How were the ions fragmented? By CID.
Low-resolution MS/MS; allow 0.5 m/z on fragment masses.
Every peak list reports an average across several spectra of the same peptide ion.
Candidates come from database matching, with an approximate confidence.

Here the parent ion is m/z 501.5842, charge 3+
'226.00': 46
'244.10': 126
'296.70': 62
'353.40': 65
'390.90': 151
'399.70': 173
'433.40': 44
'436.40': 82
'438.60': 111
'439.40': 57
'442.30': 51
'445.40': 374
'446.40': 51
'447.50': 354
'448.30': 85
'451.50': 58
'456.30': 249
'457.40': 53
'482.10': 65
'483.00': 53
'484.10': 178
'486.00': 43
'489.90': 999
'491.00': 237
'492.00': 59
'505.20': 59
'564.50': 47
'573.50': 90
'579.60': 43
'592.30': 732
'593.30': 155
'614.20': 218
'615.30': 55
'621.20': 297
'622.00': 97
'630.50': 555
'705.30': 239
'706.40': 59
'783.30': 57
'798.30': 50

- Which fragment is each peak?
  - 505.20: y4
- 592.30: y5
- 296.70: y5++
- 705.30: y6
- 353.40: y6++
- 445.40: y8++
- 573.50: y10++
- 630.50: y11++
- 244.10: b2
- 614.20: b5
- 798.30: b7
- 399.70: b7++
- 456.30: b8++
- 436.40: y8-H2O++
- 226.00: b2-H2O
- 390.90: b7-H2O++
- 447.50: b8-H2O++
- 593.30: y5 13C
- 615.30: b5 13C
- 706.40: y6 13C

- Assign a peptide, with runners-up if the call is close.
  DQNKQPSLSGC[Carbamidomethyl]LR (99%)